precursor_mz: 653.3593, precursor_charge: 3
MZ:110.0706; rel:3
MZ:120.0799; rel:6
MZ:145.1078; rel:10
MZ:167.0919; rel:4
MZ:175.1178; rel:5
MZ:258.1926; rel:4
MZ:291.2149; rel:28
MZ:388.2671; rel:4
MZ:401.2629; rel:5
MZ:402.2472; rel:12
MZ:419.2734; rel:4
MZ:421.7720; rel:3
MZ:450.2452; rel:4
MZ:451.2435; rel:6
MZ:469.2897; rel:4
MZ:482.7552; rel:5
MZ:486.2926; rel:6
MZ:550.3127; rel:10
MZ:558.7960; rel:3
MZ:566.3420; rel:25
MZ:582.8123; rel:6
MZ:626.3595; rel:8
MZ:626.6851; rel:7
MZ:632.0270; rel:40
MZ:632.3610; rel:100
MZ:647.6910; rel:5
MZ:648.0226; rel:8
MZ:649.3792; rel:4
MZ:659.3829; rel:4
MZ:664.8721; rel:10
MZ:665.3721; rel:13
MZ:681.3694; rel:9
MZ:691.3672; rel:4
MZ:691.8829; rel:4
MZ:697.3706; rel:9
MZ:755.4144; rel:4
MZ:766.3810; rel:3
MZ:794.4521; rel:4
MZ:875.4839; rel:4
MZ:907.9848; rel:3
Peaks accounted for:
- y1, 291.2149
- y2, 419.2734
- y3, 566.3420
- y4, 681.3694
- y5, 794.4521
- b1, 258.1926
- b7^2, 582.8123
- y2-18, 401.2629
- y2-17, 402.2472
- b3-18, 469.2897
- prec-64^3, 632.0270
- imm. F, 120.0799
- intact tag, 145.1078
Peptide matches:
- [iTRAQ4plex]-LQTM[Oxidation]K[iTRAQ4plex]EELDFQK[iTRAQ4plex], probability 99%
Modifications: an iTRAQ 4-plex tag on the N-terminus, oxidation on M4, an iTRAQ 4-plex tag on K5 and an iTRAQ 4-plex tag on K12; Elemental formula: C78[13C]9H144N19[15N]3O26S; Monoisotopic mass: 1957.0556 Da; Intensity explained: 39%; Backbone bonds with an ion: 6 of 11; Protein: Prelamin-A/C (LMNA, P02545); Organism: Homo sapiens

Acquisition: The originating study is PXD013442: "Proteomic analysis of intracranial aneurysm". Source species: Homo sapiens. Pooled tissue disrupted in liquid nitrogen, lysed in 0.5% SDS/100 mM TEAB, BCA assay; serum pooled and depleted with MARS-14 column; iTRAQ labelling; LC-MS/MS on LTQ Orbitrap. Experimental condition: material: brain vessel tissue; groups in itraq mix: control and three intracranial aneurysm subgroups (pooled). Protein digestion was performed with trypsin. The fragmentation method was HCD, and the measurements were made on LTQ Orbitrap.